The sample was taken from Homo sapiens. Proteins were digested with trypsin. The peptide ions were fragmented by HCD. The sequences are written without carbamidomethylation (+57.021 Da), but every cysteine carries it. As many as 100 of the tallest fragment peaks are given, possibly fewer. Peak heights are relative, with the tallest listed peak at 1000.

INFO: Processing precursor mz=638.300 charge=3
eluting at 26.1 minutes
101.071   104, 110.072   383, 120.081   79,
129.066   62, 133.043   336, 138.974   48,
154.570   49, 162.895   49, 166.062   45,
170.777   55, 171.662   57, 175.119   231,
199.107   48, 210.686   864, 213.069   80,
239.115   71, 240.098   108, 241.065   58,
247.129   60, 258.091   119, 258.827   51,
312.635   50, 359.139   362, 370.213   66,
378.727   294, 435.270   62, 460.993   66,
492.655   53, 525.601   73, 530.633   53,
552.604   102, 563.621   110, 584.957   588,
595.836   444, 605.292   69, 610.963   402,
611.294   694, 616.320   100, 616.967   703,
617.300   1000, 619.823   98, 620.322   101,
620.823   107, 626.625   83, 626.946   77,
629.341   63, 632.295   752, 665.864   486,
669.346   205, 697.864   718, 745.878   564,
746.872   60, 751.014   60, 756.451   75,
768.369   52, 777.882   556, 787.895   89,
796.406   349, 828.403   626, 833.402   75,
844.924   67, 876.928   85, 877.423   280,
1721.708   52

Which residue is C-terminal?
Arginine, R.

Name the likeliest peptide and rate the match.
CPTCGM(ox)GYTLPQSLRR [0.99]

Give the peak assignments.
101.071 (immonium Q) | 133.043 (a1) | 175.119 (y1) | 258.091 (b2) | 359.139 (b3) | 370.213 (y6-NH3^2) | 378.727 (y6^2) | 435.270 (y7^2) | 552.604 (y14^3) | 584.957 (y15^3) | 595.836 (y10^2) | 616.967 (p-CH4SO^3) | 617.300 (p-CH4SO^3+i) | 632.295 (p-H2O^3) | 665.864 (y12-CH4SO^2) | 697.864 (y12^2) | 745.878 (y13-CH4SO^2) | 756.451 (y6) | 777.882 (y13^2) | 796.406 (y14-CH4SO^2) | 828.403 (y14^2) | 876.928 (y15^2)